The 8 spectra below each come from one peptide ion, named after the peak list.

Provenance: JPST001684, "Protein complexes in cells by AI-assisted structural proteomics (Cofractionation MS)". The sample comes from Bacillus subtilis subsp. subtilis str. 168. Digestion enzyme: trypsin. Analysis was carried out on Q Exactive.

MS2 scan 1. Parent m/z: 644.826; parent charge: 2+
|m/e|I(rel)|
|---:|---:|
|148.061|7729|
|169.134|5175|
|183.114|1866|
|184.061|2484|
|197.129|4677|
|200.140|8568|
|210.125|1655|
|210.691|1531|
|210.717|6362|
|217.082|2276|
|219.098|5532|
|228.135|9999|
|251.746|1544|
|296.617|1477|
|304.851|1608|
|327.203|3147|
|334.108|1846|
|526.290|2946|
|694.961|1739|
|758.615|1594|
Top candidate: QVVPVLTDAM(ox)AE
Posterior probability: 90%
Bonds covered: 4 of 11
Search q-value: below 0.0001
Fragment annotation:
- y1, 148.061
- int. VP-CO, 169.134
- int. VP, 197.129
- a2, 200.140
- b2-H2O, 210.125
- int. TD, 217.082
- y2, 219.098
- b2, 228.135
- b3, 327.203
- int. DAM(ox), 334.108
- int. PVLTD, 526.290

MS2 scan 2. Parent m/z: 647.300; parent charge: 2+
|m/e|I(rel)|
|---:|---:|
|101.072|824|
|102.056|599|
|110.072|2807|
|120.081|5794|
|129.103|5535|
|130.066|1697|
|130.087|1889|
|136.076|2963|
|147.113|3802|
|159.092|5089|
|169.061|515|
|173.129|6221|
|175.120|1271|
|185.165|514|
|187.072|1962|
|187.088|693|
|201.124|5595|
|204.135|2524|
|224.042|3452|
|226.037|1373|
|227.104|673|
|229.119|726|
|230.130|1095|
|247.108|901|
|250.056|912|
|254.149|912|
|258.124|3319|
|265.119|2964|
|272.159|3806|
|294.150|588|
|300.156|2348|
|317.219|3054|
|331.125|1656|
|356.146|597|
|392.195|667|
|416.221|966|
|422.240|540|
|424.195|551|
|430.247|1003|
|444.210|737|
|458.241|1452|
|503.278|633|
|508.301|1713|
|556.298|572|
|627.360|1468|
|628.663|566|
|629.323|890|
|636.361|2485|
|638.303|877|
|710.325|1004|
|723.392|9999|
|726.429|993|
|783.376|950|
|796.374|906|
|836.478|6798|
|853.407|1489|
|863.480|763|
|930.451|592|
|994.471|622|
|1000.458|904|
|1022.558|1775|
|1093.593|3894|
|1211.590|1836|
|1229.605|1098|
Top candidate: EGIFHTEWM(ox)K
Posterior probability: 99%
Bonds covered: 6 of 9
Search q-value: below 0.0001
Fragment annotation:
- a1, 102.056
- H immonium, 110.072
- F immonium, 120.081
- y1-H2O, 129.103
- y1-NH3, 130.087
- y1, 147.113
- W immonium, 159.092
- b2-H2O, 169.061
- b2, 187.072
- a3, 272.159
- y2, 294.150
- b3, 300.156
- y6-CH4SO^2+, 392.195
- y6^2+, 424.195
- precursor-H2O^2+, 638.303
- y5, 710.325
- b7-H2O, 796.374
- y7-CH4SO, 930.451
- b8, 1000.458

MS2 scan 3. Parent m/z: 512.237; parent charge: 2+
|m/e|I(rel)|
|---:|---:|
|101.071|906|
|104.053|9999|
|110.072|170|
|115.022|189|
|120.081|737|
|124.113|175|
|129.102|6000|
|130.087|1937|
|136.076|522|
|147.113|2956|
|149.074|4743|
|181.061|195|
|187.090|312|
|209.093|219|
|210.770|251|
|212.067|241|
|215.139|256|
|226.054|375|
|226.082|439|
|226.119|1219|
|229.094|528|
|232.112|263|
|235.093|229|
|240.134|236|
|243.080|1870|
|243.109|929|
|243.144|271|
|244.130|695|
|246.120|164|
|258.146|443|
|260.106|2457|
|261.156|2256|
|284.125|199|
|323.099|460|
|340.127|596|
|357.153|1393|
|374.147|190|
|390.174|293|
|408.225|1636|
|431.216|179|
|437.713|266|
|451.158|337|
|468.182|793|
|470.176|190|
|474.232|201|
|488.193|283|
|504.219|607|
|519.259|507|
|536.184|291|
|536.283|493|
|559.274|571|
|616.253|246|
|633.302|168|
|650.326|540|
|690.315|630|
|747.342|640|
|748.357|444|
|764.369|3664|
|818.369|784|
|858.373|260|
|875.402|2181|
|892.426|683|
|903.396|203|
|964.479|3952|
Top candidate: MQNNQFNK
Posterior probability: 99%
Bonds covered: 7 of 7
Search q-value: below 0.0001
Fragment annotation:
- Q immonium, 101.071
- M immonium, 104.053
- F immonium, 120.081
- y1-H2O, 129.102
- y1-NH3, 130.087
- y1, 147.113
- int. NN, 229.094
- a2, 232.112
- b2-NH3, 243.080
- int. QN, 243.109
- y2-H2O, 243.144
- y2-NH3, 244.130
- b2, 260.106
- y2, 261.156
- int. QNN, 357.153
- b3, 374.147
- int. NQF, 390.174
- y3, 408.225
- b4, 488.193
- int. NNQF, 504.219
- y4-NH3, 519.259
- y4, 536.283
- b5, 616.253
- y5-NH3, 633.302
- y5, 650.326
- y6-NH3, 747.342
- y6, 764.369
- y7-NH3, 875.402
- y7, 892.426

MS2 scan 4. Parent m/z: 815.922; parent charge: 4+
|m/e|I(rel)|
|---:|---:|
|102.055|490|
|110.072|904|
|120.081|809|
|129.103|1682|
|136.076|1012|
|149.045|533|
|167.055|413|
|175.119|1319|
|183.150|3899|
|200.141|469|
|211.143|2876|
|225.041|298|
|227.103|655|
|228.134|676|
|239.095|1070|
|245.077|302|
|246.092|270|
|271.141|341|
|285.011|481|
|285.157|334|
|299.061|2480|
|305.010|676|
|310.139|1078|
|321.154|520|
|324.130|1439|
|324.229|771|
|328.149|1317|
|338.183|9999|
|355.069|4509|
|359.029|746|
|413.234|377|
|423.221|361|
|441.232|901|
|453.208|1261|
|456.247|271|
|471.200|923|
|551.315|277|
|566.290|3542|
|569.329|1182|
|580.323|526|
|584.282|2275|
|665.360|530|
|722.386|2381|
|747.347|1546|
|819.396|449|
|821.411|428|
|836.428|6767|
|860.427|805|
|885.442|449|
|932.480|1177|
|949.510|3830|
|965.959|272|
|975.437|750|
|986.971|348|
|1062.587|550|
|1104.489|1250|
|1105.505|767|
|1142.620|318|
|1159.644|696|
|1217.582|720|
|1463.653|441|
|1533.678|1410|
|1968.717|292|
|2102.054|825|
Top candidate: EGHFLYIDEINMAKPETLPILNGVLDYR
Posterior probability: 98%
Bonds covered: 18 of 27
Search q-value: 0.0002
Fragment annotation:
- a1, 102.055
- H immonium, 110.072
- F immonium, 120.081
- Y immonium, 136.076
- y1, 175.119
- int. LP-CO, 183.150
- int. AK, 200.141
- int. LP, 211.143
- int. PE, 227.103
- int. IN, 228.134
- int. DE, 245.077
- int. NM, 246.092
- int. NGV, 271.141
- int. LNG, 285.157
- int. PET-H2O, 310.139
- y2-NH3, 321.154
- b3, 324.130
- int. LPI, 324.229
- int. PET, 328.149
- y2, 338.183
- int. PETL, 441.232
- y3, 453.208
- int. KPET, 456.247
- b4, 471.200
- y4, 566.290
- y10^2+, 580.323
- b5, 584.282
- y5, 665.360
- y6, 722.386
- b6, 747.347
- y7-NH3, 819.396
- y7, 836.428
- b7, 860.427
- y8-NH3, 932.480
- y8, 949.510
- y9, 1062.587
- b9, 1104.489
- y10-NH3, 1142.620
- y10, 1159.644
- b10, 1217.582
- b13, 1533.678
- b18, 2102.054

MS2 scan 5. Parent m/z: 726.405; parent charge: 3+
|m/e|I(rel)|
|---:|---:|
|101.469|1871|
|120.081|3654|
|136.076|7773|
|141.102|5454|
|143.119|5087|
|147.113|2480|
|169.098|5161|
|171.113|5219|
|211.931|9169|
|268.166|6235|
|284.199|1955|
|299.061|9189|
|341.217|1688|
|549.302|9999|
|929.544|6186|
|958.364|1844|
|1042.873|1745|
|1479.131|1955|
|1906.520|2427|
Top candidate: AVILNGFLYADAPAVIPYAAK
Posterior probability: 90%
Bonds covered: 5 of 20
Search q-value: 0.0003
Fragment annotation:
- F immonium, 120.081
- Y immonium, 136.076
- int. AP-CO, 141.102
- a2, 143.119
- y1, 147.113
- int. AP, 169.098
- b2, 171.113
- int. PAV, 268.166
- b3, 284.199
- int. ILN, 341.217
- y5, 549.302
- y9, 929.544

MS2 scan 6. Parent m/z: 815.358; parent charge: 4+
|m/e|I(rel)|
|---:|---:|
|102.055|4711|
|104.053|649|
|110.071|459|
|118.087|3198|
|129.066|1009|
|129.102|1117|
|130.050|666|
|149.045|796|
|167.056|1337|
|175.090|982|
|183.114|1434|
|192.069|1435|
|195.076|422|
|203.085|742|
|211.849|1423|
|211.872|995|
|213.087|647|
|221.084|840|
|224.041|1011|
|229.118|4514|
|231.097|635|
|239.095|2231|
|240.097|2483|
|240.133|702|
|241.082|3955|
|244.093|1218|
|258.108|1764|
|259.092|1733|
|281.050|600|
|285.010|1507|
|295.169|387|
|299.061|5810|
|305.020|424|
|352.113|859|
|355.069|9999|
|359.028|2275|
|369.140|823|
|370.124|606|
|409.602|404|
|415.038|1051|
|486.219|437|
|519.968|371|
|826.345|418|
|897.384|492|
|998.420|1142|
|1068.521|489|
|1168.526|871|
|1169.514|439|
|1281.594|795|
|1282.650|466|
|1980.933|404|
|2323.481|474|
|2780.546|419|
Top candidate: MAEEEHVATVALVEKNEEDENEEEQEEV
Posterior probability: 90%
Bonds covered: 7 of 27
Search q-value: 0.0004
Fragment annotation:
- E immonium, 102.055
- M immonium, 104.053
- H immonium, 110.071
- y1, 118.087
- a2, 175.090
- b2, 203.085
- y2-H2O, 229.118
- y4-H2O, 486.219
- b7, 826.345
- b8, 897.384
- b9, 998.420
- b11, 1168.526
- b12, 1281.594

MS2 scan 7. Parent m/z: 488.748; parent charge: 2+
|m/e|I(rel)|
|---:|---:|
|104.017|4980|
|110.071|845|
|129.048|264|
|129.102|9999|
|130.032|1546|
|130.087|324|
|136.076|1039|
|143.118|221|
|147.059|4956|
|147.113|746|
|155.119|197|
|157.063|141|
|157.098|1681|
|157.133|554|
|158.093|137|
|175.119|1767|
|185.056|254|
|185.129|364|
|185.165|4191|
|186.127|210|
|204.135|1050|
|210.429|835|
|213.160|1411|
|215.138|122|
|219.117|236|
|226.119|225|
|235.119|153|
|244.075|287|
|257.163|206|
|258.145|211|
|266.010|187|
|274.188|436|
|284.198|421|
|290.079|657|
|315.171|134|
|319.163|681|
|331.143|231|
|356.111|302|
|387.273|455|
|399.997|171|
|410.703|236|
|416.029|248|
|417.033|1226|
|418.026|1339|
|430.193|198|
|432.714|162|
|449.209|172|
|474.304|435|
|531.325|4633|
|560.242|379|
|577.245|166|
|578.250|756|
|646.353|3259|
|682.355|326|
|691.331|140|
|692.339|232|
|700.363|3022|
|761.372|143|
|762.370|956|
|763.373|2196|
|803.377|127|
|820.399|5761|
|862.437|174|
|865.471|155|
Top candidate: GVC[+71.0371]DGSLVR
Posterior probability: 90%
Fragment annotation:
- a2, 129.102
- b2, 157.098
- y1-NH3, 158.093
- y1, 175.119
- int. LV-CO, 185.165
- int. LV, 213.160
- y2-NH3, 257.163
- int. GSL, 258.145
- y2, 274.188
- int. C[+71.0371]D, 290.079
- b3, 331.143
- y3, 387.273
- y7^2+, 410.703
- y4, 474.304
- y5, 531.325
- y6, 646.353
- y7-NH3, 803.377
- y7, 820.399

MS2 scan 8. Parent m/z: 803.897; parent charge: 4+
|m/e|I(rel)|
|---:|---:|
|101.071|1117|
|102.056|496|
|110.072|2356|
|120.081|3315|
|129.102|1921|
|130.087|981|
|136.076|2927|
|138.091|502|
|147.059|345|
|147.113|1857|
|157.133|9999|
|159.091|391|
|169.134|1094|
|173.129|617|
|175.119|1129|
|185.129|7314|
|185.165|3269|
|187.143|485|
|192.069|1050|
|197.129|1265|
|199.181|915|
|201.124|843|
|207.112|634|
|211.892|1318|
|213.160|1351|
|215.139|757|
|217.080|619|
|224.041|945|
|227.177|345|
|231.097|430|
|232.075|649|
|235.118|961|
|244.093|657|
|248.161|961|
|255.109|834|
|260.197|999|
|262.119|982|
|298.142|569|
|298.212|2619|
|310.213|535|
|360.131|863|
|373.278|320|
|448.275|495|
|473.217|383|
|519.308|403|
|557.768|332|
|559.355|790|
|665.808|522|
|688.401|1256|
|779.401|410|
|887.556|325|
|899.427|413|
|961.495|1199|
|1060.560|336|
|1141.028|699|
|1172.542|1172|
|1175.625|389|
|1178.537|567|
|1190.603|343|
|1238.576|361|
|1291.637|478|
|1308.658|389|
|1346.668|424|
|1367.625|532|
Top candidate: AILVGC[+71.0371]QLPHITDEHFENSM[+15.9949]EELASLTK
Posterior probability: 90%
Fragment annotation:
- Q immonium, 101.071
- E immonium, 102.056
- H immonium, 110.072
- F immonium, 120.081
- y1-H2O, 129.102
- y1-NH3, 130.087
- y1, 147.113
- a2, 157.133
- int. SL-CO, 173.129
- b2, 185.129
- int. LV-CO, 185.165
- int. IT-CO, 187.143
- int. IT-H2O, 197.129
- int. IL-CO, 199.181
- int. SL, 201.124
- int. LV, 213.160
- int. IT, 215.139
- int. TD, 217.080
- int. IL, 227.177
- int. GC[+71.0371], 232.075
- int. PH, 235.118
- int. EN, 244.093
- y2, 248.161
- b3, 298.212
- int. GC[+71.0371]Q, 360.131
- y4, 448.275
- int. GC[+71.0371]QL, 473.217
- y5, 519.308
- y20^2+, 1172.542
- y12, 1367.625